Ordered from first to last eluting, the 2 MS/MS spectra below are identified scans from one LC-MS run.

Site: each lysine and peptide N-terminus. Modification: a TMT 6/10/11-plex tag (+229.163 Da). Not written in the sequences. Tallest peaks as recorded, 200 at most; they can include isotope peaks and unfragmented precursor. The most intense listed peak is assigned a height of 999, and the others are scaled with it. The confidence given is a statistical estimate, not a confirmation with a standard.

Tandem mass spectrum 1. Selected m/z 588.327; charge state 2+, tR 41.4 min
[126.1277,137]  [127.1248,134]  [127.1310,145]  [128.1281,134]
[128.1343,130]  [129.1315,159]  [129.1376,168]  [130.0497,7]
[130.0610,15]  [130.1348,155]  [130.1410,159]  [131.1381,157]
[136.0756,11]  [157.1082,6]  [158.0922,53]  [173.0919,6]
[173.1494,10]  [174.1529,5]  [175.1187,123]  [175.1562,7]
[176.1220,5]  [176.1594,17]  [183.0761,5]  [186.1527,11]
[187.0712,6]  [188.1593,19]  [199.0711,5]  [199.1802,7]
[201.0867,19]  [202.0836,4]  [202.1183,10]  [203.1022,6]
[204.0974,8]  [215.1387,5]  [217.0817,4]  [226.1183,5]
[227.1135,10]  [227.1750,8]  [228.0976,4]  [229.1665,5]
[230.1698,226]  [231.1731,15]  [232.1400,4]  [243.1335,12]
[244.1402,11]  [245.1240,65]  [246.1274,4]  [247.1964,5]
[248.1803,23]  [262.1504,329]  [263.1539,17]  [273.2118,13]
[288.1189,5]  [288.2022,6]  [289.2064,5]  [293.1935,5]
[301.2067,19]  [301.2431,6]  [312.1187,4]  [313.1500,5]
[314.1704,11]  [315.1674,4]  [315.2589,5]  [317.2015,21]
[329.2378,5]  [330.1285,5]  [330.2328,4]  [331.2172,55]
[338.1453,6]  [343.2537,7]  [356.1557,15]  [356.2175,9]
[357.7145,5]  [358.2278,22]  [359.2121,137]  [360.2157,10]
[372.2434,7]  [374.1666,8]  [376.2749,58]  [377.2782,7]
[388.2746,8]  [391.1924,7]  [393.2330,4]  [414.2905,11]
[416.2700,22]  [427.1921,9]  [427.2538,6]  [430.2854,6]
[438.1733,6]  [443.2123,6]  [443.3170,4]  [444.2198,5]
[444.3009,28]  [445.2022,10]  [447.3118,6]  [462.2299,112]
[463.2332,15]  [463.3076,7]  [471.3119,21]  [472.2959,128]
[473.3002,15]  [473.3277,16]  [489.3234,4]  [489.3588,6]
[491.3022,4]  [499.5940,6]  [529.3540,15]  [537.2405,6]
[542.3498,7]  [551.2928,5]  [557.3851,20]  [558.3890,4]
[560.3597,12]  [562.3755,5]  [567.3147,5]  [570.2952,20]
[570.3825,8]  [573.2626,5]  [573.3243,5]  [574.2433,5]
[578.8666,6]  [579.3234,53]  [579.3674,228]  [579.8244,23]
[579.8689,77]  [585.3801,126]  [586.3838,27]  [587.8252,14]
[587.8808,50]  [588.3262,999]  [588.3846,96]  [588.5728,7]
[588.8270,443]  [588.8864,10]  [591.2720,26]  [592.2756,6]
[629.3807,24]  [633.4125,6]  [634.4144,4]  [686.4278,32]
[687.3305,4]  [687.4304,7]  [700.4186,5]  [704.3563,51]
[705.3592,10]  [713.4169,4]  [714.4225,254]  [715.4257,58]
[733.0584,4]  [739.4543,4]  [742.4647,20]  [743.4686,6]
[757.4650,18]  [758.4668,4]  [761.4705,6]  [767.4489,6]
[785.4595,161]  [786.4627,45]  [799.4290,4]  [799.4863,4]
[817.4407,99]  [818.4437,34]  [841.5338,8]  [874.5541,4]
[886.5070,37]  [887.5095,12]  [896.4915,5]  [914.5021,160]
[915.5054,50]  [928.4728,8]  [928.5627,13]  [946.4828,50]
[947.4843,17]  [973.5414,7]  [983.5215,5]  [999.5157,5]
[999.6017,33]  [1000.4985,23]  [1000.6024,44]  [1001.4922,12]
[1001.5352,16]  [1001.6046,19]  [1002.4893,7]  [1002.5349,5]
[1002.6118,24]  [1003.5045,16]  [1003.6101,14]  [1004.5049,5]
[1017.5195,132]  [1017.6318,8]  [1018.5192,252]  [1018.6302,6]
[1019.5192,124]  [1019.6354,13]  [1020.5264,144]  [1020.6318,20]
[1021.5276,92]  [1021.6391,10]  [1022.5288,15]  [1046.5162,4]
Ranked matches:
1) ELLEAESR	99%
Assignments:
175.1187 y1
262.1504 y2
391.1924 y3
462.2299 y4
591.2720 y5
704.3563 y6
817.4407 y7
359.2121 b1
472.2959 b2
585.3801 b3
714.4225 b4
785.4595 b5
914.5021 b6
1001.5352 b7
157.1082 y1-H2O
158.0922 y1-NH3
244.1402 y2-H2O
245.1240 y2-NH3
374.1666 y3-NH3
444.2198 y4-H2O
445.2022 y4-NH3
573.2626 y5-H2O
574.2433 y5-NH3
687.3305 y6-NH3
799.4290 y7-H2O
767.4489 b5-H2O
896.4915 b6-H2O
983.5215 b7-H2O
331.2172 a1
444.3009 a2
557.3851 a3
686.4278 a4
757.4650 a5
886.5070 a6
973.5414 a7
579.3234 parent-H2O 2+
588.3262 parent 2+
173.0919 int. EA-CO
183.0761 int. EA-H2O
199.0711 int. ES-H2O
199.1802 int. LL-CO
201.0867 int. EA
215.1387 int. LE-CO
217.0817 int. ES
227.1750 int. LL
243.1335 int. LE
288.1189 int. AES
312.1187 int. EAE-H2O
314.1704 int. LEA
330.1285 int. EAE
356.2175 int. LLE
427.2538 int. LLEA
443.2123 int. LEAE
230.1698 cleaved tag
126.1277 reporter ion
127.1248 reporter ion
127.1310 reporter ion
128.1281 reporter ion
128.1343 reporter ion
129.1315 reporter ion
129.1376 reporter ion
130.1348 reporter ion
130.1410 reporter ion
131.1381 reporter ion
176.1220 y1 iso1
231.1731 cleaved tag iso1
246.1274 y2-NH3 iso1
263.1539 y2 iso1
360.2157 b1 iso1
463.2332 y4 iso1
473.3002 b2 iso1
558.3890 a3 iso1
579.8244 parent-H2O 2+ iso1
586.3838 b3 iso1
588.8270 parent 2+ iso1
592.2756 y5 iso1
687.4304 a4 iso1
705.3592 y6 iso1
715.4257 b4 iso1
758.4668 a5 iso1
786.4627 b5 iso1
818.4437 y7 iso1
887.5095 a6 iso1
915.5054 b6 iso1
1002.5349 b7 iso1

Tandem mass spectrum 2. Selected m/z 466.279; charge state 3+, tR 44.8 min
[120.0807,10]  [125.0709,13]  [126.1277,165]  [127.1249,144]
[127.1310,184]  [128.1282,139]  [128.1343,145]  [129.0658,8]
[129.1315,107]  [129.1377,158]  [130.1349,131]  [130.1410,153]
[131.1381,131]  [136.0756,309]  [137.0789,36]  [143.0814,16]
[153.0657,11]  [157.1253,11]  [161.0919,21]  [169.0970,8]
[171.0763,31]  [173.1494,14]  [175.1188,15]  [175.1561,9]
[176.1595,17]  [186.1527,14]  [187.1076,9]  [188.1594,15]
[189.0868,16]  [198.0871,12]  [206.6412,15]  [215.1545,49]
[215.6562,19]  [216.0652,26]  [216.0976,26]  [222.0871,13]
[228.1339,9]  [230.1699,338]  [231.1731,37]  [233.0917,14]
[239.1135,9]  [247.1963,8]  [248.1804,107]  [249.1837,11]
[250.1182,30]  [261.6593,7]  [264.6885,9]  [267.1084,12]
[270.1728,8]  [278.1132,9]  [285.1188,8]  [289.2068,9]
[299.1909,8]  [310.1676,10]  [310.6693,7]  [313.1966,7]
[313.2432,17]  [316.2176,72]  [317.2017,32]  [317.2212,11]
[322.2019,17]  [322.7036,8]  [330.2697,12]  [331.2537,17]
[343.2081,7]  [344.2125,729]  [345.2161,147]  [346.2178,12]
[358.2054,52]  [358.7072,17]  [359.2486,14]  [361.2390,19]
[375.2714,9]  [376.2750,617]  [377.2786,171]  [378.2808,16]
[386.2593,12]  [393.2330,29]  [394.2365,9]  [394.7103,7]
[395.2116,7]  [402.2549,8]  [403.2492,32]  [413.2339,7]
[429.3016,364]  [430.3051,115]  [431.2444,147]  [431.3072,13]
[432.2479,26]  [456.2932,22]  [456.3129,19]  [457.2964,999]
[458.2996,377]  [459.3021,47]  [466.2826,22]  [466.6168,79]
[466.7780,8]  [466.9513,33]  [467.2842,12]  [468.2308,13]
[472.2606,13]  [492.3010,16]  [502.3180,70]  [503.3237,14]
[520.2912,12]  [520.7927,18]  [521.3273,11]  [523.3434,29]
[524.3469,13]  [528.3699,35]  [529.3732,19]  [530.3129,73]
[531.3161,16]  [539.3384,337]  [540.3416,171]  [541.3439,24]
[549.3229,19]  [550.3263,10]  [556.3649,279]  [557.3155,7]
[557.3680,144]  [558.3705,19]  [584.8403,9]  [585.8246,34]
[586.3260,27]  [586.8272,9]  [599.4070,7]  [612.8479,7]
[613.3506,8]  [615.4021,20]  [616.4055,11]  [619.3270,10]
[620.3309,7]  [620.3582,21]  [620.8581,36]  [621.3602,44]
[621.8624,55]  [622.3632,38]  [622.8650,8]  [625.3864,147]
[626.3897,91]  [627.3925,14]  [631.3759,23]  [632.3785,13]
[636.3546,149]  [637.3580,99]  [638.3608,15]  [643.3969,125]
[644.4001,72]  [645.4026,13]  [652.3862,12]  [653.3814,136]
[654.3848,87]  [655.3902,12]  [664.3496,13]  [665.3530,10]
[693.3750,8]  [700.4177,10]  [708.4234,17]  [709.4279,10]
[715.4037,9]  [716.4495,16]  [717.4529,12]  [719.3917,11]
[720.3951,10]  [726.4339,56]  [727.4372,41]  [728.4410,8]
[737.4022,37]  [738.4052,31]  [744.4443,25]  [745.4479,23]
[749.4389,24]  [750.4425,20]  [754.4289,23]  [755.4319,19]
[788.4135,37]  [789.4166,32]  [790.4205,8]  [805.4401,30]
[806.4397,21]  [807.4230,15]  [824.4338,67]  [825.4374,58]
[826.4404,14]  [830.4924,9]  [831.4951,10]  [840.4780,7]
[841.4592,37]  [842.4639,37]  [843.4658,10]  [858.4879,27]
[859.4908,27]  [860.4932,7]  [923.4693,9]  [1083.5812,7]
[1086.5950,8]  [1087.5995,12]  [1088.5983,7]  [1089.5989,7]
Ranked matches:
1) NIVSTNYK	99%
Assignments:
376.2750 y1
539.3384 y2
270.1728 y2 2+
653.3814 y3
754.4289 y4
841.4592 y5
344.2125 b1
457.2964 b2
556.3649 b3
643.3969 b4
744.4443 b5
858.4879 b6
359.2486 y1-NH3
521.3273 y2-H2O
261.6593 y2-NH3 2+
636.3546 y3-NH3
737.4022 y4-NH3
824.4338 y5-NH3
625.3864 b4-H2O
726.4339 b5-H2O
840.4780 b6-H2O
316.2176 a1
429.3016 a2
528.3699 a3
615.4021 a4
716.4495 a5
830.4924 a6
161.0919 int. ST-CO
169.0970 int. VS-H2O
171.0763 int. ST-H2O
187.1076 int. VS
189.0868 int. ST
198.0871 int. TN-H2O
216.0976 int. TN
250.1182 int. NY-CO
278.1132 int. NY
136.0756 Y immonium
230.1699 cleaved tag
126.1277 reporter ion
127.1249 reporter ion
127.1310 reporter ion
128.1282 reporter ion
128.1343 reporter ion
129.1315 reporter ion
129.1377 reporter ion
130.1349 reporter ion
130.1410 reporter ion
131.1381 reporter ion
137.0789 Y immonium iso1
231.1731 cleaved tag iso1
317.2212 a1 iso1
345.2161 b1 iso1
346.2178 b1 iso2
377.2786 y1 iso1
378.2808 y1 iso2
430.3051 a2 iso1
431.3072 a2 iso2
458.2996 b2 iso1
459.3021 b2 iso2
529.3732 a3 iso1
540.3416 y2 iso1
541.3439 y2 iso2
557.3680 b3 iso1
558.3705 b3 iso2
616.4055 a4 iso1
626.3897 b4-H2O iso1
627.3925 b4-H2O iso2
637.3580 y3-NH3 iso1
638.3608 y3-NH3 iso2
644.4001 b4 iso1
645.4026 b4 iso2
654.3848 y3 iso1
655.3902 y3 iso2
717.4529 a5 iso1
727.4372 b5-H2O iso1
728.4410 b5-H2O iso2
738.4052 y4-NH3 iso1
745.4479 b5 iso1
755.4319 y4 iso1
825.4374 y5-NH3 iso1
826.4404 y5-NH3 iso2
831.4951 a6 iso1
842.4639 y5 iso1
843.4658 y5 iso2
859.4908 b6 iso1
860.4932 b6 iso2

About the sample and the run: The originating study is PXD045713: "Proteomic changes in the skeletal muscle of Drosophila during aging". Sample organism: Drosophila melanogaster. Recorded for this sample: run type: fraction series; strain: w1118; material: thorax (skeletal muscle), male; mixed conditions: age 1 week and 8 weeks; fraction: 1. The sample was digested using trypsin. Data were collected with HCD fragmentation on Orbitrap Fusion.